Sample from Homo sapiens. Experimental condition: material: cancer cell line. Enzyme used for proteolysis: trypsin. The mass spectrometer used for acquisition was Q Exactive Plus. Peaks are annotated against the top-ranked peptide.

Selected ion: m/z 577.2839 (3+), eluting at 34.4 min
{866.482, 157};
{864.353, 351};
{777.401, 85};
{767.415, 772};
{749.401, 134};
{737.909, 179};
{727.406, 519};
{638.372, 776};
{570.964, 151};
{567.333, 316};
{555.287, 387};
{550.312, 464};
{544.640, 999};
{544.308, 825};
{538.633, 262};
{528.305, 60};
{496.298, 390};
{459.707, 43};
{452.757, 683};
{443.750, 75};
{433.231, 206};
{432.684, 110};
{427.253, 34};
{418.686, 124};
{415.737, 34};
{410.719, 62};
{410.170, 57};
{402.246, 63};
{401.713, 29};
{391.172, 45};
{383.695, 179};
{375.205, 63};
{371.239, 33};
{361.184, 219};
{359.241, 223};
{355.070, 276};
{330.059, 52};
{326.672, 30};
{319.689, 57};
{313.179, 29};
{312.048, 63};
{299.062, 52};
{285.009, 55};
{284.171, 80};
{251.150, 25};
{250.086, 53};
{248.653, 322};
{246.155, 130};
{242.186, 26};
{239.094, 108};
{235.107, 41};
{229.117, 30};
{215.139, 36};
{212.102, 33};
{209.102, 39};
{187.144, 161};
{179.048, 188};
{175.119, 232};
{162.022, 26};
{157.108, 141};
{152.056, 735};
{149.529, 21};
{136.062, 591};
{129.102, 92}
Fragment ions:
- y1, 175.119
- y2, 246.155
- y3, 359.241
- y4, 496.298
- y4^2, 248.653
- y5, 567.333
- y5^2, 284.171
- y6, 638.372
- y6^2, 319.689
- y7, 767.415
- y8, 866.482
- b2, 215.139
- b3, 371.239
- b7, 864.353
- b7^2, 432.684
- y1-H2O, 157.108
- y5-NH3, 550.312
- y7-H2O, 749.401
- y7-H2O^2, 375.205
- b5-H3PO4, 555.287
- b6-H3PO4^2, 326.672
- b7-H3PO4^2, 383.695
- b8-H3PO4^2, 433.231
- a2, 187.144
- internal-AH, 209.102
- internal-PN, 212.102
- internal-VE, 229.117
- internal-HL, 251.150
Suggested sequence: TLRDS[Phospho]PNVEAAHLAR
Reliability: 99%
Modified residues: phosphorylation on S5
Elemental formula: C69H117N24O26P
Calculated monoisotopic mass: 1728.8308 Da
Explained intensity: 46%
Backbone bonds with an ion: 10 of 14
Protein match: Zinc finger transcription factor Trps1 (TRPS1, Q9UHF7)
Residues: 826-840
Protein's organism: Homo sapiens
Observed mass: 1728.830 Da
Residues whose order the peaks leave open: T1-L2, D4-N7